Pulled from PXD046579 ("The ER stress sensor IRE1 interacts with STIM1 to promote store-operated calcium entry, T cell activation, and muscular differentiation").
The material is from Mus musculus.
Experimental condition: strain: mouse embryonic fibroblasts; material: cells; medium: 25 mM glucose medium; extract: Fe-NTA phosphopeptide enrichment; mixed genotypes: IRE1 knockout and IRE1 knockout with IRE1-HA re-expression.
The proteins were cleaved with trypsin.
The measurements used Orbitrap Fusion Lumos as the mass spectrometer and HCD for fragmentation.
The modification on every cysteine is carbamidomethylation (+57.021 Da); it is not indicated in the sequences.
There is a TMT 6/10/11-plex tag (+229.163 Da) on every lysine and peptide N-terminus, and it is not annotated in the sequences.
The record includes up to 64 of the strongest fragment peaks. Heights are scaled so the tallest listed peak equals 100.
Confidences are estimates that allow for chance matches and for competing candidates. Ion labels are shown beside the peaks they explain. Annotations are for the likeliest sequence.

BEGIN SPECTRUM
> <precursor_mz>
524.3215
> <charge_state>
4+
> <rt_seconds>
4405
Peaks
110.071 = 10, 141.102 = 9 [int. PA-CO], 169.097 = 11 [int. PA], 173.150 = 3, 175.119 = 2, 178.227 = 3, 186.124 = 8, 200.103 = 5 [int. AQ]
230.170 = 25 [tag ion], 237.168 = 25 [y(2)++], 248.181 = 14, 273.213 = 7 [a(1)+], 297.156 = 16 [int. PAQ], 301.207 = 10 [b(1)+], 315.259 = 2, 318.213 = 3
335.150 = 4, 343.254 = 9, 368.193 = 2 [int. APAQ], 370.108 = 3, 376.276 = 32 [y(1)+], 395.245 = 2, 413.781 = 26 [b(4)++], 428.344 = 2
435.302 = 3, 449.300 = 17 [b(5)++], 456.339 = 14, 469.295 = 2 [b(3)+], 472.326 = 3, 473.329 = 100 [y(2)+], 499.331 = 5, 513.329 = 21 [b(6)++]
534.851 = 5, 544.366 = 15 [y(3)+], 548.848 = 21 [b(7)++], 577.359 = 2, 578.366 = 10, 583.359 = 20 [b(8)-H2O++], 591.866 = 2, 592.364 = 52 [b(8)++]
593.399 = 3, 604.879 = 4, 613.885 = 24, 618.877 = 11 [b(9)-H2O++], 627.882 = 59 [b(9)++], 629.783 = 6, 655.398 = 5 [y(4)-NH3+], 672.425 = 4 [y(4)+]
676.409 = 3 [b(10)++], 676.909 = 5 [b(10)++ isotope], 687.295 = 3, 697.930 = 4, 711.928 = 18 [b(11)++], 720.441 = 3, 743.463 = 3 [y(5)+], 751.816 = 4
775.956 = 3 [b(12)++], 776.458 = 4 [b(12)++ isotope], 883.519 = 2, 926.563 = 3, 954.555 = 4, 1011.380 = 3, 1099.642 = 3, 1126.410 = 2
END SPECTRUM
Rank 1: APAKAQASAPAQAPK, confident, 99%
Modifications: only the fixed ones
Calculated monoisotopic mass: 2093.2566 Da
Precursor error: +0.2 ppm
Backbone bonds with an ion: 13 of 14
Source protein: Large ribosomal subunit protein eL29 (Rpl29, P47915)
Residues: 131-145
Precursor neutral mass: 2093.257 Da